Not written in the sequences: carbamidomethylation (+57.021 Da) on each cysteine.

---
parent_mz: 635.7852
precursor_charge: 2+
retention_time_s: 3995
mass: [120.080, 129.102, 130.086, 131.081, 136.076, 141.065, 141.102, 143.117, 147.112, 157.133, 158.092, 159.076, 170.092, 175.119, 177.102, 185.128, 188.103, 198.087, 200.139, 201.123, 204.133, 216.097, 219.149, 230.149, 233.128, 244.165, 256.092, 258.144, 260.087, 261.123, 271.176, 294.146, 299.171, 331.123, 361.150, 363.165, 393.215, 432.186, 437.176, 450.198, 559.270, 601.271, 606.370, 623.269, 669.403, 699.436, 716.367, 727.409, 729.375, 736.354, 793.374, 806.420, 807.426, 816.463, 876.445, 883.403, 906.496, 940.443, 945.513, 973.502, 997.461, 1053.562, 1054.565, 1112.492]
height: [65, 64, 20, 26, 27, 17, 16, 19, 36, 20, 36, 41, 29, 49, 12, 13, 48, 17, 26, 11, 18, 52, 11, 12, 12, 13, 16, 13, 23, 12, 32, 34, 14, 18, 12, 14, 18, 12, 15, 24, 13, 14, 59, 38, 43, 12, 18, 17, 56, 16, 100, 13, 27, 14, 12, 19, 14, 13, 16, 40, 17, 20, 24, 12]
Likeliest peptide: ASDGFGLDDVM[Oxidation]K (prob. 99%)
Modified residues: oxidation on M11 | Calculated mass: 1269.5547 Da | Error: +0.9 ppm | Explained intensity: 42% | Bond coverage: 9 of 11 | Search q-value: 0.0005 | From protein: Nodulin-related protein 1 (CFC21_034744, A0A9R1JLP1) | Residues: 113-124 | Measured neutral mass: 1269.556 Da | Residues the ladder does not order: A1-S2
Ion assignments: immonium F at 120.080, y1-H2O at 129.102, y1-NH3 at 130.086, a2 at 131.081, b2-H2O at 141.065, y1 at 147.112, b2 at 159.076, y2-CH4SO at 230.149, b3-H2O at 256.092, internal SDG at 260.087, y2 at 294.146, b4 at 331.123, y3 at 393.215, y5-CH4SO at 559.270, y5 at 623.269, y7-CH4SO at 729.375, y6 at 736.354, y7 at 793.374, y8-CH4SO at 876.445, y8 at 940.443, y9 at 997.461, y10 at 1112.492

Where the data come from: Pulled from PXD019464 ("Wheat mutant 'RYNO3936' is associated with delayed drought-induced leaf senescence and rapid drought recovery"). Biological source: Triticum aestivum. Experimental condition: material: leaf. Protease used: trypsin. Mass spectrometer used: Orbitrap Fusion.